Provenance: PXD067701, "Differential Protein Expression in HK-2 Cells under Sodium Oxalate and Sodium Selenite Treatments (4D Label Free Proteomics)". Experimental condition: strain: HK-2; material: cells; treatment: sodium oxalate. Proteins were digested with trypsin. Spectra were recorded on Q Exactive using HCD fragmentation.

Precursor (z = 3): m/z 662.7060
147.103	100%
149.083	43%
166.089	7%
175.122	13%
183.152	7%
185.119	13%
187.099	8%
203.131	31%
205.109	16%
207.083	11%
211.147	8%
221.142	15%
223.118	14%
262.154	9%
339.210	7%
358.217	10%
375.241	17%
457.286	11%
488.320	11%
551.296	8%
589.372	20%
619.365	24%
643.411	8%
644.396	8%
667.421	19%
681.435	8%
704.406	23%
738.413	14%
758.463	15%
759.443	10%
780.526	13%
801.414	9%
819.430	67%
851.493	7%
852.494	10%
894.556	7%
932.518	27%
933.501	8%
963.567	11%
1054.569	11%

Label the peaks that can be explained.
ion	m/z
y1	175.122
y2	262.154
y3-NH3	358.217
y3	375.241
b4	457.286
y4	488.320
y5	589.372
b6	667.421
y6	704.406
b7	780.526
y7-H2O	801.414
y7	819.430
b9	894.556
y8	932.518
b10	1054.569

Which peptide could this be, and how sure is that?
VPFLPLLGGC(+57.02)IDDTILSR, confident

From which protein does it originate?
Large ribosomal subunit protein uL10m (MRPL10, Q7Z7H8), residues 171 to 188.